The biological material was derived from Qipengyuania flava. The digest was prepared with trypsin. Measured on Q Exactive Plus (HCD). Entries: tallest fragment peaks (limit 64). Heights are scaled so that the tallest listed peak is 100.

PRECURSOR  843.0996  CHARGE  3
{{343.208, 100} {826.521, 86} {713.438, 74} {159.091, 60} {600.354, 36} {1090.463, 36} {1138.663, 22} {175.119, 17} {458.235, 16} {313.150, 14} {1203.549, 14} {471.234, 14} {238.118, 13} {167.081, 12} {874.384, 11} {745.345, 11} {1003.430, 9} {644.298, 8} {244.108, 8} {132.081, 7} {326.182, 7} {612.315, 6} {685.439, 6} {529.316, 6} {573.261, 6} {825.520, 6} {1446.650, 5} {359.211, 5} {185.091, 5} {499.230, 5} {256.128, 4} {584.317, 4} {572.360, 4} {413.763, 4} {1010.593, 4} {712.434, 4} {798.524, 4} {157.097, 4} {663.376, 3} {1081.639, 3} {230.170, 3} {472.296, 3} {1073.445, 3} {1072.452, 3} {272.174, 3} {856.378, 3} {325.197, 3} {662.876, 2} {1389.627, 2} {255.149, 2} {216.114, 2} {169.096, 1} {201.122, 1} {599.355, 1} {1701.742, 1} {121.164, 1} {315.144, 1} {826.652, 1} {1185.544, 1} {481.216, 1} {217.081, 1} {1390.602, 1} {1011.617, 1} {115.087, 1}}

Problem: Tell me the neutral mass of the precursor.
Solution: It is 2526.277 Da, since (m/z − 1.00728) × 3 gives that value.

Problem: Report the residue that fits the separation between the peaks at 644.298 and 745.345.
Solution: Observed difference: 101.047. Matching residue: threonine (T). Residue mass: 101.048.

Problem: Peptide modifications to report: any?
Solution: Yes, it carries a TMT 6/10/11-plex tag on the N-terminus.

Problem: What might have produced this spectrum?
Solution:
* [+229.1629]-ELGALLPSAGWLSEETADDPAR: very high, 99%

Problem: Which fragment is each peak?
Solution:
343.208 y3
826.521 b6
713.438 b5
159.091 immonium W
600.354 b4
1090.463 y10
1138.663 b10
175.119 y1
458.235 y4
313.150 internal-PSAG
1203.549 y11
238.118 internal-PSA-H2O
167.081 internal-PS-H2O
874.384 y8
745.345 y7
1003.430 y9
644.298 y6
244.108 internal-GW
326.182 y3-NH3
612.315 internal-PSAGWL
685.439 a5
529.316 b3
573.261 y5
1446.650 y13
359.211 b1
185.091 internal-PS
499.230 internal-PSAGW
256.128 internal-PSA
572.360 a4
798.524 a6
157.097 internal-PS-CO
1081.639 b9
230.170 cleaved tag
472.296 b2
1073.445 y10-NH3
1072.452 y10-H2O
856.378 y8-H2O
325.197 y3-H2O
1389.627 y12
216.114 internal-GW-CO
169.096 internal-PA
201.122 internal-LS
315.144 internal-AGW
1185.544 y11-H2O
217.081 internal-SE

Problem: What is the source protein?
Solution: 3'(2'),5'-bisphosphate nucleotidase CysQ (EKJ_02970, A0A3T1CEN6), residues 54 to 75 (shared; other genes: 1).

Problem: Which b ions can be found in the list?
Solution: b1, b2, b3, b4, b5, b6, b9 and b10.

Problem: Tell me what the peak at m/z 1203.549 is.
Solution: m/z 1203.549 corresponds to y11, i.e. the last 11 residues (LSEETADDPAR), charge 1+.